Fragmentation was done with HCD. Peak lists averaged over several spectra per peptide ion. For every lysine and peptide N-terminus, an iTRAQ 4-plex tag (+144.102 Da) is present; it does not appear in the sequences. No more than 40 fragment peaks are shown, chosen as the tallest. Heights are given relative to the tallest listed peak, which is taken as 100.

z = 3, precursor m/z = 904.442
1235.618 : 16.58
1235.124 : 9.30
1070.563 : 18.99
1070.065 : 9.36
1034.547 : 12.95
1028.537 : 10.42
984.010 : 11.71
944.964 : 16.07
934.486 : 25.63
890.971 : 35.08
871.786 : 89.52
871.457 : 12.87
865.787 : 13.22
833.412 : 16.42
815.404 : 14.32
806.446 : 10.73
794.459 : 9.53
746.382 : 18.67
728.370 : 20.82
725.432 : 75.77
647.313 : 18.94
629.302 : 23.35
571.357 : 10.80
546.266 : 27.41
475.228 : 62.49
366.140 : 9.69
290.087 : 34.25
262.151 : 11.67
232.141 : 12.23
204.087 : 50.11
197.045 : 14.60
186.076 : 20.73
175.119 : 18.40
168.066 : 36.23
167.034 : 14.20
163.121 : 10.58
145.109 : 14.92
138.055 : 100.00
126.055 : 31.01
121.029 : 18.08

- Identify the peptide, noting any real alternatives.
  SQDATVSPGSEQSEKS(+79.97)PGPIVSR
Confidence: 90%
Also possible: nothing close

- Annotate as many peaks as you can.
  145.109 -> cleaved tag; 175.119 -> y1; 232.141 -> b1; 262.151 -> y2; 475.228 -> b3; 546.266 -> b4; 571.357 -> y5; 629.302 -> b5-H2O; 647.313 -> b5; 725.432 -> y7; 728.370 -> b6-H2O; 746.382 -> b6; 794.459 -> y8-H3PO4; 815.404 -> b7-H2O; 833.412 -> b7; 871.786 -> parent-H3PO4^3; 890.971 -> y16-H3PO4^2; 934.486 -> y17-H3PO4^2; 944.964 -> b16-H3PO4^2; 1034.547 -> y19-H3PO4^2; 1070.065 -> y20-H3PO4^2; 1070.563 -> y20-H3PO4^2+i

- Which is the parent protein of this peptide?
  Zinc finger C3HC-type protein 1 (Zc3hc1, Q80YV2), residues 328 to 350.

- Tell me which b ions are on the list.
  b1, b3, b4, b5, b6 and b7.

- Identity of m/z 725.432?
  The ion observed at m/z 725.432 is y7. It represents the last 7 residues (PGPIVSR), charge 1+.